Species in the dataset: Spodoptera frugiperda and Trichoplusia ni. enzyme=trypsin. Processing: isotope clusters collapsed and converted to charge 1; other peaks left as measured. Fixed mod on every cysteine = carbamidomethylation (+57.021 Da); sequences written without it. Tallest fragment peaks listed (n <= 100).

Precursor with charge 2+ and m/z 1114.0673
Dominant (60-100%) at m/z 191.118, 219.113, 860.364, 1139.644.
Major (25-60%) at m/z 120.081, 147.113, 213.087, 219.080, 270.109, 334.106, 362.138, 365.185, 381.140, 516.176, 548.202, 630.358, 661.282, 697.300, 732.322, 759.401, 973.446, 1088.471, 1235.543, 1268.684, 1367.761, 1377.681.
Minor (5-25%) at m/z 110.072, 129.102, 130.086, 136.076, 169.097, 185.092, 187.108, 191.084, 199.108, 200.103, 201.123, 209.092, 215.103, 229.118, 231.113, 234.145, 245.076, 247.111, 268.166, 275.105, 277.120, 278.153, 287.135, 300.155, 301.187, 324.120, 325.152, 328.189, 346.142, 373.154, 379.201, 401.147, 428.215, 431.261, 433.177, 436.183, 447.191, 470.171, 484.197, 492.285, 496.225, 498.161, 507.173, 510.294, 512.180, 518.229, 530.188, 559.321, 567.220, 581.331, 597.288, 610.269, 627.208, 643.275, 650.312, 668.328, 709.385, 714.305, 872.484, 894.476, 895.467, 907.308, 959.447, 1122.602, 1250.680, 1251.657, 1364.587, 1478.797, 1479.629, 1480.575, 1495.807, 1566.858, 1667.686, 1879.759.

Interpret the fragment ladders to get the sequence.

A neutral mass of 2226.120 Da follows from the precursor at m/z 1114.0673 with charge 2+.

Start at 19.018 (water plus a proton) and follow the y series from the C-terminus:
y1 147.113: +128.095 = K
y(n) 431.261: +284.148 = perhaps Q + R (order unknown)
y(n) 559.321: +128.060 = Q
y(n) 630.358: +71.037 = A
y(n) 759.401: +129.043 = E
y(n) 872.484: +113.083 = L/I
y(n) 1139.644: +267.160 = a gap, left open
y(n) 1268.684: +129.040 = E
y(n) 1367.761: +99.077 = V
y(n) 1495.807: +128.046 = Q
y(n) 1566.858: +71.051 = A
From the end of the y ladder to the whole peptide (MH+): 660.27 = a gap, left open

b ladder from the N-terminus, baseline proton = 1.007:
b2 215.103: +214.096 = perhaps D + V (order unknown)
b3 362.138: +147.035 = M(+15.99)
b4 433.177: +71.039 = A
b5 548.202: +115.025 = D
b6 661.282: +113.080 = L/I
b7 732.322: +71.040 = A
b9 959.447: +227.125 = perhaps A + R, or L/I + N, or Q + V (order unknown)

Sequence with mass gaps: {214.096}M(ox)ADLAQVE{267.160}LEAQ{284.148}K. Each L may be isoleucine.

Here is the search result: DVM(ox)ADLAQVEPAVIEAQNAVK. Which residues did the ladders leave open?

DV weighs 214.095, for the gap of 214.096.
PAV weighs 267.158, for the gap of 267.160.
NAV weighs 284.148, for the gap of 284.148.
Calculated mass 2226.120 Da; observed 2226.120 Da.

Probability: 0.99
Fragment matches:
147.113	y1
431.261	y4
559.321	y5
630.358	y6
759.401	y7
872.484	y8
1139.644	y11
1268.684	y12
1367.761	y13
1495.807	y14
1566.858	y15
215.103	b2
362.138	b3
433.177	b4
548.202	b5
661.282	b6
732.322	b7
959.447	b9
129.102	y1-H2O
130.086	y1-NH3
1250.680	y12-H2O
1251.657	y12-NH3
1478.797	y14-NH3
530.188	b5-H2O
597.288	b6-CH4SO
643.275	b6-H2O
668.328	b7-CH4SO
187.108	a2
268.166	int PAV
300.155	int ADL
334.106	int M(ox)AD
428.215	int DLAQ
447.191	int M(ox)ADL
510.294	int PAVIE
581.331	int PAVIEA